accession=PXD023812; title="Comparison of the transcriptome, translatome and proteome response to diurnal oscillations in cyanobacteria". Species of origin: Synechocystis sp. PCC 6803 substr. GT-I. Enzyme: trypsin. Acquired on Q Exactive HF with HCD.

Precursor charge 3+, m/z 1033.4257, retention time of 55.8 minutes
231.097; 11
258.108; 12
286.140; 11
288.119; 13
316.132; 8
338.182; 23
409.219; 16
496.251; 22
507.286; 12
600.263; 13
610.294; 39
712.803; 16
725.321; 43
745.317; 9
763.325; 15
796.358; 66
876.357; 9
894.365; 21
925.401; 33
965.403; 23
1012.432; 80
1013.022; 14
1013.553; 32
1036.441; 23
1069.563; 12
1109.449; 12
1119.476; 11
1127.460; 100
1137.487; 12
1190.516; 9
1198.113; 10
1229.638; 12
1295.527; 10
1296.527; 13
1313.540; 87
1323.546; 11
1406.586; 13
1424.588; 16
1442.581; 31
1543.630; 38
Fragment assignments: 338.182 -> y(2) +YR, 409.219 -> y(3) +A, 496.251 -> y(4) +S, 610.294 -> y(5) +N, 725.321 -> y(6) +D, 796.358 -> y(7) +A, 925.401 -> y(8) +E, 1012.432 -> y(9) +S, 1127.460 -> y(10) +N(deam), 1313.540 -> y(11) +W, 1442.581 -> y(12) +E, 1543.630 -> y(13) +T, 286.140 -> b(3) +VGE, 600.263 -> b(7), 763.325 -> b(8) +Y, 894.365 -> b(9) +M, 965.403 -> b(10) +A, 1036.441 -> b(11) +A, 1137.487 -> b(12) +T, 1323.546 -> b(14) +AD, 1424.588 -> b(15) +T, 1109.449 -> y(10)-H2O, 1295.527 -> y(11)-H2O, 745.317 -> b(8)-H2O, 876.357 -> b(9)-H2O, 1119.476 -> b(12)-H2O, 1190.516 -> b(13)-H2O, 1406.586 -> b(15)-H2O, 231.097 -> int(TE), 258.108 -> int(GEA), 288.119 -> int(TAD), 1296.527 -> y(11)-H2O isotope
Best candidate: VGEAGADYMAATADTMTEWN(deam)SEADNSAYR
Assignment confidence: 0.99
Modifications: deamidation on N20
Chemical formula: C128H188N34O52S2
Monoisotopic mass: 3097.2553 Da
Mass error: -0.0 ppm
Cleavages seen: 21 of 28